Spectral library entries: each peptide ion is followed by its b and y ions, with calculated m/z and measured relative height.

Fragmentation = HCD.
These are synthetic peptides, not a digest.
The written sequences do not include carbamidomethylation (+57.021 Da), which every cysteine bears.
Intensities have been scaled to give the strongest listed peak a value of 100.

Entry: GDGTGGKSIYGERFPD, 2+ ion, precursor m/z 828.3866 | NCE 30
230.077 4 b3
231.098 24 y2
378.166 6 y3
445.168 8 b6
534.267 12 y4
573.263 15 b7
606.306 9 y10²⁺
634.817 10 y11²⁺
639.807 15 b13²⁺
660.295 15 b8
663.328 25 y12²⁺
713.341 21 b14²⁺
713.852 22 y13²⁺
720.331 54 y6
742.362 84 y14²⁺
773.379 19 b9
799.876 4 y15²⁺
883.394 76 y7
936.442 11 b10
996.479 31 y8
1083.510 100 y9
1211.605 10 y10
1268.627 10 y11
1325.648 17 y12
1425.676 5 b14

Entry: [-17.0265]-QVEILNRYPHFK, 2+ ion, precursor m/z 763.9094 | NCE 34
147.113 33 y1
211.108 31 b2
294.181 100 y2
340.150 66 b3
418.735 35 b7²⁺
431.240 27 y3
453.234 61 b4
481.254 4 y7²⁺
500.267 4 b8²⁺
528.293 43 y4
537.796 9 y8²⁺
548.793 1 b9²⁺
566.318 16 b5
594.338 16 y9²⁺
617.322 63 b10²⁺
658.859 5 y10²⁺
680.361 1 b6
690.857 8 b11²⁺
691.356 15 y5
836.462 76 b7
847.457 8 y6
961.500 28 y7
999.526 78 b8
1074.584 32 y8
1096.579 8 b9
1187.668 6 y9
1233.637 43 b10
1316.711 2 y10
1380.706 2 b11

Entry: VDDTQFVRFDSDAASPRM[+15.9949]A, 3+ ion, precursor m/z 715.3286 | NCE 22
215.103 24 b2
245.626 4 y4²⁺
289.142 5 y5²⁺
324.660 3 y6²⁺
330.130 13 b3
360.179 5 y7²⁺
417.692 3 y8²⁺
431.177 14 b4
461.208 4 y9²⁺
481.241 11 b8²⁺
490.244 40 y4
554.775 3 b9²⁺
559.236 15 b5
577.276 59 y5
592.256 4 y11²⁺
612.288 25 b10²⁺
648.313 64 y6
655.804 17 b11²⁺
670.307 73 y12²⁺
706.304 15 b6
713.318 52 b12²⁺
719.350 27 y7
719.841 52 y13²⁺
748.836 64 b13²⁺
784.355 43 b14²⁺
793.375 100 y14²⁺
805.373 14 b7
827.871 23 b15²⁺
834.377 16 y8
857.404 55 y15²⁺
907.928 40 y16²⁺
921.409 18 y9
954.448 3 b17²⁺
961.474 6 b8
965.442 92 y17²⁺
1022.955 64 y18²⁺
1027.965 3 b18²⁺
1036.436 6 y10
1108.542 3 b9
1183.505 4 y11
1223.569 6 b10
1310.601 3 b11
1425.628 3 b12
1496.665 2 b13

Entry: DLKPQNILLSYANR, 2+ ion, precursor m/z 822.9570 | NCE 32
175.119 3 y1
229.118 2 b2
360.199 2 y3
454.266 1 b4
523.262 3 y4
610.294 10 y5
644.854 15 y11²⁺
708.902 17 y12²⁺
723.378 12 y6
765.444 4 y13²⁺
809.452 1 b7
836.462 21 y7
949.547 7 y8
1063.589 15 y9
1191.648 6 y10
1288.701 100 y11

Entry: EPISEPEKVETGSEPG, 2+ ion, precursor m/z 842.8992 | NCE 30
173.092 100 y2
227.103 5 b2
302.135 2 y3
547.236 2 y6
556.261 3 b5
1009.520 2 b9
1129.537 11 y11
1138.563 5 b10
1345.612 5 y13
1512.706 10 b14

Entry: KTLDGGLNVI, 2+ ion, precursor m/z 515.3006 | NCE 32
132.102 36 y1
230.150 2 b2
231.170 11 y2
343.234 4 b3
400.219 3 b8²⁺
449.753 4 b9²⁺
458.261 10 b4
572.304 35 b6
685.388 35 b7
799.431 100 b8
898.499 27 b9

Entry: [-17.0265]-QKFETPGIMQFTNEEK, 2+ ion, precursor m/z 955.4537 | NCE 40
147.113 22 y1
240.134 100 b2
276.155 18 y2
387.203 74 b3
405.198 13 y3
516.245 22 b4
519.241 24 y4
572.279 7 b10²⁺
617.293 6 b5
620.289 35 y5
753.358 2 b13²⁺
767.357 28 y6
771.367 2 b7
884.451 5 b8
895.416 8 y7
1026.456 15 y8
1139.540 3 y9
1196.562 6 y10
1293.614 24 y11

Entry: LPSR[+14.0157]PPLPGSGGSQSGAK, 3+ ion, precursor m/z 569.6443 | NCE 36
147.113 12 y1
211.144 7 b2
218.150 6 y2
283.176 23 b5²⁺
331.703 47 b6²⁺
362.203 25 y4
388.245 8 b7²⁺
466.725 75 y11²⁺
468.293 16 b4
490.262 6 y5
565.346 20 b5
577.294 11 y6
620.320 9 y14²⁺
634.315 14 y7
662.398 81 b6
691.337 39 y8
705.378 2 y15²⁺
748.894 39 y16²⁺
775.482 79 b7
778.369 50 y9
797.421 81 y17²⁺
835.390 100 y10
929.557 2 b9
932.443 93 y11
1045.527 1 y12
1239.633 9 y14

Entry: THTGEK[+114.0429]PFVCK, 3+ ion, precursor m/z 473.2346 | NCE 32
147.113 10 y1
239.114 53 b2
307.143 51 y2
325.670 33 y5²⁺
340.162 12 b3
384.685 5 b6²⁺
397.183 3 b4
406.212 30 y3
433.212 2 b7²⁺
446.739 3 y6²⁺
526.226 23 b5
553.280 28 y4
590.295 2 y9²⁺
636.296 1 b10²⁺
650.333 100 y5
768.363 7 b6
892.471 1 y6

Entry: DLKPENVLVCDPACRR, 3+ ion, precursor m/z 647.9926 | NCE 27
175.119 1 y1
330.174 19 y5²⁺
573.779 1 y9²⁺
642.319 6 b11²⁺
659.341 7 y5
680.335 3 y11²⁺
744.856 2 y12²⁺
793.382 100 y13²⁺
857.430 5 y14²⁺
1283.630 2 b11

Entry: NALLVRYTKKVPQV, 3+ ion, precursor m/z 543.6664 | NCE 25
118.086 4 y1
186.087 39 b2
246.145 1 y2
299.171 25 b3
343.198 17 y3
412.255 4 b4
442.266 2 y4
511.324 3 b5
559.838 5 y9²⁺
570.361 2 y5
594.367 1 b10²⁺
609.372 25 y10²⁺
643.901 6 b11²⁺
665.914 69 y11²⁺
692.427 1 b12²⁺
698.456 2 y6
722.456 100 y12²⁺
756.456 7 b13²⁺
757.974 14 y13²⁺